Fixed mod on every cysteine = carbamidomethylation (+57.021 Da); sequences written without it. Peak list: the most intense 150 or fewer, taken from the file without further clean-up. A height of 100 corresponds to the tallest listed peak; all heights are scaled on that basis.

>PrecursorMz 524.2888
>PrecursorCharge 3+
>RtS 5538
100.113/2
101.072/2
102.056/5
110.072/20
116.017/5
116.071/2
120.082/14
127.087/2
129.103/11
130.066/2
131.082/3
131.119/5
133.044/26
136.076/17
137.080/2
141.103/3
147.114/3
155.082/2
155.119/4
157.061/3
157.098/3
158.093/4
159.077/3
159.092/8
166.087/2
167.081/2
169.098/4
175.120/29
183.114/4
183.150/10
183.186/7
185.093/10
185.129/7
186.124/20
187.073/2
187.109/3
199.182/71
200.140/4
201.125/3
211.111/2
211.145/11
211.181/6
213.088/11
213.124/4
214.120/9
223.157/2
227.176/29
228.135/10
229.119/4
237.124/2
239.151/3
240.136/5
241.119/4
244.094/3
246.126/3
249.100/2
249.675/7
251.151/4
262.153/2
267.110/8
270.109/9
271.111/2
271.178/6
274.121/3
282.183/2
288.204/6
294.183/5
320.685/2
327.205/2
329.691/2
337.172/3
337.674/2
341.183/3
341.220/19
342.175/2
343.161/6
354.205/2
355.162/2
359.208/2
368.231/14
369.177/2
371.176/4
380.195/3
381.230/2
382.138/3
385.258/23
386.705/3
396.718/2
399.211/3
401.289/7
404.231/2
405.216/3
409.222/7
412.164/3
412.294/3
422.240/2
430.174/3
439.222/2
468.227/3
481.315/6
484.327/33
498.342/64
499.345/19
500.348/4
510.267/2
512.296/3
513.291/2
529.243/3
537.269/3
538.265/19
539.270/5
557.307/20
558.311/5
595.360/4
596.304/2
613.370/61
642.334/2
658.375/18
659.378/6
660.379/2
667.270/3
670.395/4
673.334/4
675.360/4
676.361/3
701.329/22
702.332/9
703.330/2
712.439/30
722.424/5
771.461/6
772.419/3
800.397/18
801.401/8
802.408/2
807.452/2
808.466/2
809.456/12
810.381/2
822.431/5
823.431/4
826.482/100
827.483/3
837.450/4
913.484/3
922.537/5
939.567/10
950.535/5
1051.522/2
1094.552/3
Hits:
1. SAIHEYVLCPLIR [0.99]
PTMs: only the fixed ones
Theoretical neutral mass: 1569.8337 Da
Error: +6.9 ppm
Explained intensity: 32%
Bond coverage: 10 of 12
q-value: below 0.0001
Protein: Dihydroorotate dehydrogenase (quinone), mitochondrial (URA9, Q874I4)
Order taken from the database: S1-A2, I3-H4
Fragment matches: y1 = 175.120 | y2 = 288.204 | y3 = 401.289 | y4 = 498.342 | y4++ = 249.675 | y5 = 658.375 | y5++ = 329.691 | y6 = 771.461 | b2 = 159.077 | b4 = 409.222 | b5 = 538.265 | b6 = 701.329 | b7 = 800.397 | b8 = 913.484 | b11++ = 642.334 | y1-NH3 = 158.093 | y2-NH3 = 271.178 | y4-NH3 = 481.315 | a2 = 131.082 | a4 = 381.230 | a5 = 510.267 | a6 = 673.334 | LCP internal = 371.176 | IHE internal = 380.195 | HEY-H2O internal = 412.164 | HEY internal = 430.174 | HEYV internal = 529.243 | immonium E = 102.056 | immonium H = 110.072 | immonium C(cam) = 133.044 | immonium Y = 136.076 | immonium Y 13C = 137.080 | y4 13C = 499.345 | y4 13C2 = 500.348 | b5 13C = 539.270 | y5 13C = 659.378 | y5 13C2 = 660.379 | b6 13C = 702.332 | b6 13C2 = 703.330 | b7 13C = 801.401 | b7 13C2 = 802.408

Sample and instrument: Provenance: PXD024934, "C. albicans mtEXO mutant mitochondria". Sample origin: Candida albicans. Recorded for this sample: material: isolated mitochondria; extract: FASP trypsin digest. The proteins underwent trypsin digestion. Precursors were fragmented using HCD; instrument: LTQ Orbitrap Elite.